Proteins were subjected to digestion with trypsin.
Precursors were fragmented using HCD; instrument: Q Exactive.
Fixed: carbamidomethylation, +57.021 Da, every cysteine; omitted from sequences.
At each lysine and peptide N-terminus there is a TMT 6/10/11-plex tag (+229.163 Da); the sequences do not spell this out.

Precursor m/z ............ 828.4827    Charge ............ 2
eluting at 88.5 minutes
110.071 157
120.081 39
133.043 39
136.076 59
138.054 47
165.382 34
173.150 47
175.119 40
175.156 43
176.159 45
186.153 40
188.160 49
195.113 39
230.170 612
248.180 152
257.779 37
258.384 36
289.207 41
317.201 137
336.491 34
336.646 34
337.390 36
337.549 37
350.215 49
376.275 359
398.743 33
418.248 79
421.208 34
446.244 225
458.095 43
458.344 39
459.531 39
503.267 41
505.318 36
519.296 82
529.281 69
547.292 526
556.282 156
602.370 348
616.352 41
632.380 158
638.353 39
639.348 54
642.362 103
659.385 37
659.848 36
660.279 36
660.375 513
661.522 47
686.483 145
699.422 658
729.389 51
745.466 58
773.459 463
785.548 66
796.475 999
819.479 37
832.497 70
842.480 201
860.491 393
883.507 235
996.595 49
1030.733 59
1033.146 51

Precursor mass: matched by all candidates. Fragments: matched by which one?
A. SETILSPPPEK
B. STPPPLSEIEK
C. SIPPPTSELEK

A (SETILSPPPEK). The number of matched b and y ions is 14 for A, 4 for B and 3 for C.

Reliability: very strong, 99%
Identified fragments: 376.275 = y1; 505.318 = y2; 602.370 = y3; 699.422 = y4; 796.475 = y5; 398.743 = y5++; 883.507 = y6; 996.595 = y7; 317.201 = b1; 446.244 = b2; 547.292 = b3; 660.375 = b4; 773.459 = b5; 860.491 = b6; 529.281 = b3-H2O; 642.362 = b4-H2O; 842.480 = b6-H2O; 289.207 = a1; 418.248 = a2; 519.296 = a3; 632.380 = a4; 745.466 = a5; 832.497 = a6; 819.479 = parent-H2O++; 195.113 = internal PP; 421.208 = internal PPPE; 230.170 = cleaved tag